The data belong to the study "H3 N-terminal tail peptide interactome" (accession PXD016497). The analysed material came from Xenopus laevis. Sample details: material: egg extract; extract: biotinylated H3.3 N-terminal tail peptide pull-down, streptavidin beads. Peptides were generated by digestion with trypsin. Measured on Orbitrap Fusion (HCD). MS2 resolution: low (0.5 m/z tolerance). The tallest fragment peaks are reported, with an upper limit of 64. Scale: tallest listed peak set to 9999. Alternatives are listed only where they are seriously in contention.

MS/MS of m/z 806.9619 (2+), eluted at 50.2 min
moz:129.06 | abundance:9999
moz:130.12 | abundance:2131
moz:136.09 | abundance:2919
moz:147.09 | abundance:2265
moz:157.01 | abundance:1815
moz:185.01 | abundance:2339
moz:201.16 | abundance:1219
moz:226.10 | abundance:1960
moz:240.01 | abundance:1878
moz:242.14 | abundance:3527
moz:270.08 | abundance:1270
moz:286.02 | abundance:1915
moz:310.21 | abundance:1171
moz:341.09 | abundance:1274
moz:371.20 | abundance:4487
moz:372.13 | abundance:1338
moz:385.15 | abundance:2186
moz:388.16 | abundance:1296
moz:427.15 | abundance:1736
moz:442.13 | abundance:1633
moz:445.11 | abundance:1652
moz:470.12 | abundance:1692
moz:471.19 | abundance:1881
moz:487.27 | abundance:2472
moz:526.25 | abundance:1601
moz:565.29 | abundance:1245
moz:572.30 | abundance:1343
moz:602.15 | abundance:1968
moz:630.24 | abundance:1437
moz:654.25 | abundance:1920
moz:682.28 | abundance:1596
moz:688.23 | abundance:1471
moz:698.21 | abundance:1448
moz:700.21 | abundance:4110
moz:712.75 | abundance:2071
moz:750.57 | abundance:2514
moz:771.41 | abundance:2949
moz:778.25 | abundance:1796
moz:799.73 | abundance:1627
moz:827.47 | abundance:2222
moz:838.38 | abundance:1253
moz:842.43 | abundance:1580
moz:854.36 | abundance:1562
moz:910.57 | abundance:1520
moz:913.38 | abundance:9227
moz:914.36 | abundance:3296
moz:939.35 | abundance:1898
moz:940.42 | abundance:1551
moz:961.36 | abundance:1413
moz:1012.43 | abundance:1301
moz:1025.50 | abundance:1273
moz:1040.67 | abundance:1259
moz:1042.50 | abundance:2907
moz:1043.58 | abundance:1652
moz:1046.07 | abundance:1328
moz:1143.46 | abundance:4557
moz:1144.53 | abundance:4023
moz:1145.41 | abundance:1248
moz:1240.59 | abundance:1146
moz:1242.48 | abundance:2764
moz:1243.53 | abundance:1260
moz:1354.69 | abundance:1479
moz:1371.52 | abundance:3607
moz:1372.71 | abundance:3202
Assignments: y1 +K 147.09, y3 +QI 388.16, y4 +V 487.27, y5 +D 602.15, y8 +PLT 913.38, y9 +E 1042.50, y10 +T 1143.46, y10^2 572.30, y11 +V 1242.48, y12 +E 1371.52, y13^2 +K 750.57, b2 +LK 242.14, b3 +E 371.20, b4 +V 470.12, b6 +TE 700.21, b8 +PL 910.57, y1-18 129.06, y9-17 1025.50, b6-18 682.28, a4 442.13, b3 iso1 372.13, y8 iso1 914.36, y9 iso1 1043.58, y10 iso1 1144.53, y11 iso1 1243.53, y12 iso1 1372.71
Assignment: LKEVTEPLTDVQIK (0.99)
Mods: none
Molecular formula: C72H125N17O24
Theoretical neutral mass: 1611.9083 Da
Precursor error: +0.6 ppm
Share of listed intensity explained: 55%
Bonds covered: 11 of 13
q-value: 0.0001
From protein: Symplekin (sympk, Q7ZYV9)
Location: 540-553
Observed mass: 1611.909 Da